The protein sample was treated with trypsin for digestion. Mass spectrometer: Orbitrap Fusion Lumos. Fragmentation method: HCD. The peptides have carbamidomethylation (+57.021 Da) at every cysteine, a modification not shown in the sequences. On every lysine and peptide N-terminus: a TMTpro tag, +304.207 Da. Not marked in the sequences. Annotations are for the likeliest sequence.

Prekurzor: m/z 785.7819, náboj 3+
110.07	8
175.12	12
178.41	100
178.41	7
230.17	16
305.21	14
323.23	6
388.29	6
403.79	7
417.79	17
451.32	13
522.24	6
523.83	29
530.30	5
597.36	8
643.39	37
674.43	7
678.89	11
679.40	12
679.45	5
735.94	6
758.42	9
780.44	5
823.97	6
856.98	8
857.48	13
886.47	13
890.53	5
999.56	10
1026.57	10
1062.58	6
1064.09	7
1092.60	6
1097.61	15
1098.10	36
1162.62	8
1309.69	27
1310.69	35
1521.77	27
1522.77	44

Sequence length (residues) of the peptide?
Number of residues: 15.

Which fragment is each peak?
y1 +R (175.12), y5 (530.30), y6 +I (643.39), y7 +D (758.42), y8 +Q (886.47), y9 +I (999.56), y10 +Y (1162.62), y11 +F (1309.69), y13 +PD (1521.77), b2²⁺ +PK (417.79), b4²⁺ +PD (523.83), b5²⁺ +F (597.36), b6²⁺ +Y (678.89), b9²⁺ +IQD (856.98), tag ion (305.21), b6²⁺ isotope (679.40), b9²⁺ isotope (857.48), y11 isotope (1310.69), y13 isotope (1522.77)

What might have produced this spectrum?
PKPDFYIQDINAGLR (99%)

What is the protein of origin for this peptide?
tRNA:m(4)X modification enzyme TRM13 homolog (TRMT13, Q9NUP7), residues 85 to 99.

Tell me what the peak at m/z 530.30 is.
m/z: 530.30 | Ion: y5 | Description: the last 5 residues (NAGLR), charge 1+